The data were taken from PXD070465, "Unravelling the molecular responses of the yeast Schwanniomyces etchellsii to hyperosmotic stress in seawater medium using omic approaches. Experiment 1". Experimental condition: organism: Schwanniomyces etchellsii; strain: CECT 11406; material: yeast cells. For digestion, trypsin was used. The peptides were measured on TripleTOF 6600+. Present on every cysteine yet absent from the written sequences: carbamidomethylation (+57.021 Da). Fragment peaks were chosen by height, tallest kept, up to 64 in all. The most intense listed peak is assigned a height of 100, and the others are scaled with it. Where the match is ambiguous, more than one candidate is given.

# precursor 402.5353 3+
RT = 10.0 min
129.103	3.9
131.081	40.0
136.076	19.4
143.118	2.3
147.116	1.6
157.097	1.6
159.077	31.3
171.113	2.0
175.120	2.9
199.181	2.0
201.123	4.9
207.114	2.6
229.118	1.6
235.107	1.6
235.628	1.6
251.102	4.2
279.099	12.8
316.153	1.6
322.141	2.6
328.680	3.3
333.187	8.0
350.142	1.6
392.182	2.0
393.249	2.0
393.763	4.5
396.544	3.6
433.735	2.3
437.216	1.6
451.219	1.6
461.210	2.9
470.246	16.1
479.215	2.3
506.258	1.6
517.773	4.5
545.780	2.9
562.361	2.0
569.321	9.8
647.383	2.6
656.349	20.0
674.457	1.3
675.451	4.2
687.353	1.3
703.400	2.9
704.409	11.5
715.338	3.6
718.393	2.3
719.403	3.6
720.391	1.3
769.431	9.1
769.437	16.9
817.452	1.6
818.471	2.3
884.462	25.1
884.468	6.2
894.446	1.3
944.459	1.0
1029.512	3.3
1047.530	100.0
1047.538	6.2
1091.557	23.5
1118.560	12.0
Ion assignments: 131.081 [a2]; 136.076 [Imm-Y]; 159.077 [b2]; 175.120 [y1]; 201.123 [int LS]; 207.114 [int AY-CO]; 229.118 [int DL]; 235.107 [int AY]; 235.628 [y4++]; 251.102 [int YD-CO]; 279.099 [int YD]; 316.153 [int DLS]; 322.141 [b3]; 328.680 [y6++]; 333.187 [y3]; 392.182 [int YDL]; 433.735 [y8-H2O++]; 437.216 [b8++]; 470.246 [y4]; 479.215 [int YDLS]; 569.321 [y5]; 656.349 [y6]; 769.431 [y7]; 884.462 [y8]; 1029.512 [y9-H2O]; 1047.530 [y9]; 1118.560 [y10]
Suggested sequence: SAYDLSVHSAR (very strong)
PTMs: none; Explained intensity: 72%; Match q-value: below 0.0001; Neutral mass: 1204.584 Da